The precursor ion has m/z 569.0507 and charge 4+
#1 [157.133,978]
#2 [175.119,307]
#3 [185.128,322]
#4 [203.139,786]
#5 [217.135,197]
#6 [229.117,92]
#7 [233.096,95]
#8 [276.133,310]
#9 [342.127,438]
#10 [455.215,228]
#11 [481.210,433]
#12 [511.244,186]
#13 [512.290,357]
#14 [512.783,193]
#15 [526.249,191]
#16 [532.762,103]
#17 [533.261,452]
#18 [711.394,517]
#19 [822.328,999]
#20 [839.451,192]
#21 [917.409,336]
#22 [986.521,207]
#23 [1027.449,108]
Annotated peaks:
y1 +R	175.119
y4 +TVH	512.290
y6 +AQ	711.394
y7 +Q	839.451
y8 +F	986.521
b2 +AL	185.128
a2	157.133
Best match: ALFQQPFNDLLFQAQTVHR [90%]
Calculated monoisotopic mass: 2272.1753 Da | Mass error: -0.7 ppm | Source protein: Biotin synthase (bioB, Q88QX2) | Species: Pseudomonas putida | Order not fixed by the main ion series: A1-L2, F3-L11, A14-Q15, T16-H18

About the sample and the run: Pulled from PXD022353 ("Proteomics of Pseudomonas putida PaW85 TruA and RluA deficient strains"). The sample material stems from Pseudomonas putida KT2440. Experimental condition: strain: PaW85 (KT2440 isogenic); material: whole cells; genotype: wild type; medium: M9 glucose + casamino acids; time: mid-log phase. The protease used was trypsin. For these measurements the instrument was LTQ Orbitrap XL.